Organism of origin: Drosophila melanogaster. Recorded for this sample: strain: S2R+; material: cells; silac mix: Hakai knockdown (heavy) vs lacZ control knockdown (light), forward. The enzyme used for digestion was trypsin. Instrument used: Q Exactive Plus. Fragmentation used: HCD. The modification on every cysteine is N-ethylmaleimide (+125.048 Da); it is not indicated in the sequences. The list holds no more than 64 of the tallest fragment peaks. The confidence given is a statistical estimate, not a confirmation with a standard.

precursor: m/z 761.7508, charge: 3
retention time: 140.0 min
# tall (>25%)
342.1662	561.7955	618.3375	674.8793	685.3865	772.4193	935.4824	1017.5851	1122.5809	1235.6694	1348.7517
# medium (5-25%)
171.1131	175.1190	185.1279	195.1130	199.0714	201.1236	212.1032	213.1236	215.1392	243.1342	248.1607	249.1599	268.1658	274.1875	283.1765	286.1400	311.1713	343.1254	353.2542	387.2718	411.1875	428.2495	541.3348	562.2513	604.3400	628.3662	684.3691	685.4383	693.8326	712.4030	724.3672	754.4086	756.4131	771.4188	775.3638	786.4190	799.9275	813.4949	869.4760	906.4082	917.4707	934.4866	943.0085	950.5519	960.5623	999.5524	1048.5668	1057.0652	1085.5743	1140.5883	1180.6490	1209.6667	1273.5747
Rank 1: LGDLFR[Label:13C(6)15N(4)]PPTDILYSGSLTAAR[Label:13C(6)15N(4)] (99%)
Mods: a heavy SILAC label on R6 and a heavy SILAC label on R21
Chemical formula: C90[13C]12H163N19[15N]8O31
Mass error: +5.8 ppm
Bonds covered: 15 of 20
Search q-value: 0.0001
Order not fixed by the main ion series: P7-D10, T18-A20
Ion assignments:
185.1279 → y1
428.2495 → y4
541.3348 → y5
628.3662 → y6
685.3865 → y7
772.4193 → y8
935.4824 → y9
1048.5668 → y10
786.4190 → y15 2+
869.4760 → y16 2+
943.0085 → y17 2+
999.5524 → y18 2+
1057.0652 → y19 2+
1085.5743 → y20 2+
171.1131 → b2
286.1400 → b3
712.4030 → b6
1122.5809 → b10
561.7955 → b10 2+
1235.6694 → b11
618.3375 → b11 2+
1348.7517 → b12
674.8793 → b12 2+
756.4131 → b13 2+
799.9275 → b14 2+
754.4086 → y8-H2O
917.4707 → y9-H2O
195.1130 → internal-PP
201.1236 → internal-SL
215.1392 → internal-LT
411.1875 → internal-PPTD